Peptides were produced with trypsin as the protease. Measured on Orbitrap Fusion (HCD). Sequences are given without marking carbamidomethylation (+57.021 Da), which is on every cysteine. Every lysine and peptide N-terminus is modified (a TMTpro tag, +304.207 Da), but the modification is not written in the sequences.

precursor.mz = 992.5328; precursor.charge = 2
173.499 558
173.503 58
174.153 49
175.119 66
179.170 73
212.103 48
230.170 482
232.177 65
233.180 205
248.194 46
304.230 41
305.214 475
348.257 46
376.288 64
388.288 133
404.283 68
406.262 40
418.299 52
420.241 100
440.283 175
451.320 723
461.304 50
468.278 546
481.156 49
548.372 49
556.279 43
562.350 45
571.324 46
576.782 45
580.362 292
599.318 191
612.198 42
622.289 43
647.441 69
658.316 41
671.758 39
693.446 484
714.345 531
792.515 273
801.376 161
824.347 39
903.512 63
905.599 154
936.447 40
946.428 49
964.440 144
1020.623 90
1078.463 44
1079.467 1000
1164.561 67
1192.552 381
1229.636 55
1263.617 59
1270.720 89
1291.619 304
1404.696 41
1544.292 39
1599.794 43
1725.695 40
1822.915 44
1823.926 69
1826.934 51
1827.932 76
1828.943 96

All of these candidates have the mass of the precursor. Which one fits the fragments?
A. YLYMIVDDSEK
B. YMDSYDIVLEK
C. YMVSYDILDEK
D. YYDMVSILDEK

B, that is, YMDSYDIVLEK. Counting the matched b and y ions gives 4 for A, 16 for B, 5 for C and 4 for D.

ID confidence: 0.99
Ions assigned: 451.320 [y1+] | 580.362 [y2+] | 693.446 [y3+] | 792.515 [y4+] | 905.599 [y5+] | 1020.623 [y6+] | 1270.720 [y8+] | 468.278 [b1+] | 599.318 [b2+] | 714.345 [b3+] | 801.376 [b4+] | 964.440 [b5+] | 1079.467 [b6+] | 1192.552 [b7+] | 1291.619 [b8+] | 1404.696 [b9+] | 562.350 [y2-H2O+] | 946.428 [b5-H2O+] | 440.283 [a1+] | 571.324 [a2+] | 936.447 [a5+] | 1164.561 [a7+] | 1263.617 [a8+] | 481.156 [DSYD internal] | 305.214 [intact tag]